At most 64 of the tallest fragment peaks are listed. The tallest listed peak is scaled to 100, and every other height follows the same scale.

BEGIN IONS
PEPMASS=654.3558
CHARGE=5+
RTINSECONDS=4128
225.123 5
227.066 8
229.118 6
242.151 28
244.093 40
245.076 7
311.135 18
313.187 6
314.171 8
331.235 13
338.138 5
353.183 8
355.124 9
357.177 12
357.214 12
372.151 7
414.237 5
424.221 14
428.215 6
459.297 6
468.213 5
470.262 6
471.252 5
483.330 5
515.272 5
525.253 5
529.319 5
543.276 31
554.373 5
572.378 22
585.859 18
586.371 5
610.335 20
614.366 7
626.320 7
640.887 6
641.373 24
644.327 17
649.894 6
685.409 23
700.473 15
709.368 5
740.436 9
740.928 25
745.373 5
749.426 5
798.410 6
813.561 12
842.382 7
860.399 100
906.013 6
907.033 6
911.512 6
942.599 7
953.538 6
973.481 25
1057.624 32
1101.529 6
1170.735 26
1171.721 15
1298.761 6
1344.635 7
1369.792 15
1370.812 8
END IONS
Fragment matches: y3 +LAK at 331.235 | y4 +Q at 459.297 | y5 +L at 572.378 | y6 +K at 700.473 | y7 +L at 813.561 | y8 +E at 942.599 | y9 +D at 1057.624 | y9^2+ at 529.319 | y10^2+ +I at 585.859 | y11 +Q at 1298.761 | y11^2+ at 649.894 | y12 +A at 1369.792 | y12^2+ at 685.409 | y13^2+ +Q at 749.426 | y16^2+ +AEL at 906.013 | b3 +KLD at 357.214 | b4 +G at 414.237 | b5 +E at 543.276 | b6 +T at 644.327 | b7 +T at 745.373 | b8 +D at 860.399 | b9 +L at 973.481 | b10 +Q at 1101.529 | b12 +DQ at 1344.635 | y11-H2O^2+ at 640.887 | y11-NH3^2+ at 641.373 | y13-H2O^2+ at 740.436 | y13-NH3^2+ at 740.928 | y17-H2O^2+ at 953.538 | b6-H2O at 626.320 | b8-H2O at 842.382 | DE-H2O internal at 227.066 | LD internal at 229.118 | LQ internal at 242.151 | QD internal at 244.093 | DE internal at 245.076 | QIA internal at 313.187 | IAE internal at 314.171 | DLQ internal at 357.177 | QDQ internal at 372.151 | DQIA internal at 428.215 | LKLQ internal at 483.330
Peptide: KLDGETTDLQDQIAELQAQIDELKLQLAK - 99%
Modifications: none; Molecular formula: C141H239N37O51; Theoretical neutral mass: 3266.7246 Da; Matched intensity: 76%; Bond coverage: 21 of 28

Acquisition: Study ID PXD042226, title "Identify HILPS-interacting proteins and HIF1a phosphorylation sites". The sample was prepared from Homo sapiens. Sample details: material: in vitro kinase reaction (recombinant GST-HIF1a); treatment: kinase: PLK1 T210D (active). Proteins were subjected to digestion with trypsin. Tandem mass spectra were obtained on Q Exactive by means of HCD fragmentation.